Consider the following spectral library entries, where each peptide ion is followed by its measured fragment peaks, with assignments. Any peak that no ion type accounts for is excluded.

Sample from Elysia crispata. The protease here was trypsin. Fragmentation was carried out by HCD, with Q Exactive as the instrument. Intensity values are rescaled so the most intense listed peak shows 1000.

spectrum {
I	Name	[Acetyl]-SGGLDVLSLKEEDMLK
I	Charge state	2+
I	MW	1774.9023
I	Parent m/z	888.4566
idx	Product m/z	Rel. Int.	Ion
1	129.1024	749	y1-H2O
2	130.0863	255	y1-NH3
3	147.1124	375	y1
4	169.0608	227	b2-H2O
5	187.0712	191	b2
6	228.1339	203	internal-GGL
7	244.0931	1000	b3
8	286.1403	198	internal-GLD
9	343.1628	614	internal-GGLD
10	357.1785	477	b4
11	454.1952	455	b5-H2O
12	472.2066	613	b5
13	505.1640	174	internal-EEDM
14	571.2730	375	b6
15	1092.5605	454	y9
16	1205.6539	214	y10
17	1206.6597	269	y10 isotope
18	1419.7433	226	y12
}
Estimated probability: 0.99

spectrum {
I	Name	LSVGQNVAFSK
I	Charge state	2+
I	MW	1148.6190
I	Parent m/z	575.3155
idx	Product m/z	Rel. Int.	Ion
1	84.0451	91	imm Q-NH3
2	84.0814	296	imm K-NH3
3	86.0971	1000	imm L/I
4	87.0559	33	imm N
5	101.0715	66	imm Q
6	101.1080	31	imm K
7	120.0809	212	imm F
8	129.1023	427	y1-H2O
9	130.0866	112	y1-NH3
10	147.1126	137	y1
11	173.1285	113	a2
12	183.1129	46	b2-H2O
13	201.1231	187	b2
14	234.1455	72	y2
15	282.1806	40	b3-H2O
16	381.2137	51	y3
17	452.2551	62	y4
18	551.3182	34	y5
19	665.3676	73	y6
20	850.4362	96	y8
21	949.5078	32	y9
}
Estimated probability: 0.99

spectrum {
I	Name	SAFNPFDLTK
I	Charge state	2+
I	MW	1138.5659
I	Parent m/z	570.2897
idx	Product m/z	Rel. Int.	Ion
1	84.0815	183	imm K-NH3
2	86.0971	527	imm L/I
3	87.0560	39	imm N
4	88.0400	59	imm D
5	120.0811	1000	imm F
6	129.1025	214	y1-H2O
7	130.0863	78	y1-NH3
8	131.0815	141	a2
9	147.1124	129	y1
10	159.0766	76	b2
11	234.1243	33	internal-FN-CO
12	248.1611	32	y2
13	262.1195	94	internal-FN
14	306.1460	31	b3
15	330.1674	24	internal-DLT
16	360.1562	103	internal-PFD
17	360.6998	32	y6++
18	361.2444	43	y3
19	473.2416	26	internal-PFDL
20	476.2687	27	y4
21	623.3392	29	y5
22	720.3926	185	y6
23	834.4367	32	y7
}
Estimated probability: 0.99